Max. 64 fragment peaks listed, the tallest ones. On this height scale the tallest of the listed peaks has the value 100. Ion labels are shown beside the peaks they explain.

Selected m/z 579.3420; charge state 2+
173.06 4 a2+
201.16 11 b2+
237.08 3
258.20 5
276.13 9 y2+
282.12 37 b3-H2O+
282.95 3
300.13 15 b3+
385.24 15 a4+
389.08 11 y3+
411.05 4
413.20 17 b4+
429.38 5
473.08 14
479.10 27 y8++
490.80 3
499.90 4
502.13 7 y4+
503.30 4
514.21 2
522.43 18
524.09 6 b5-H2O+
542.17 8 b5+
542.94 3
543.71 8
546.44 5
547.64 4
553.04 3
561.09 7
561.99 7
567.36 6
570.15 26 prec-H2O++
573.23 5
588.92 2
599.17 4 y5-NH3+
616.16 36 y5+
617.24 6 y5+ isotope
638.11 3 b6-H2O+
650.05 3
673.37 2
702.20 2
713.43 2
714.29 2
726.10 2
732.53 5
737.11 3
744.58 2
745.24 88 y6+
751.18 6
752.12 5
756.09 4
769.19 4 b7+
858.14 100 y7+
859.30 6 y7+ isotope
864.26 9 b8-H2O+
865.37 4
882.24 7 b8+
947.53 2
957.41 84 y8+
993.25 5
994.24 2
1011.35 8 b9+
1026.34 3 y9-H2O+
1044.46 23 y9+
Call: ISVIENLLEK - firm, 99%
Mods: none
Bond coverage: 9 of 9
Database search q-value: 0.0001
Precursor neutral mass: 1156.669 Da

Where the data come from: Proteins were digested with trypsin. The instrument in this experiment was Orbitrap Fusion Lumos; ions were fragmented by CID. Fragment m/z values are accurate only to about 0.5.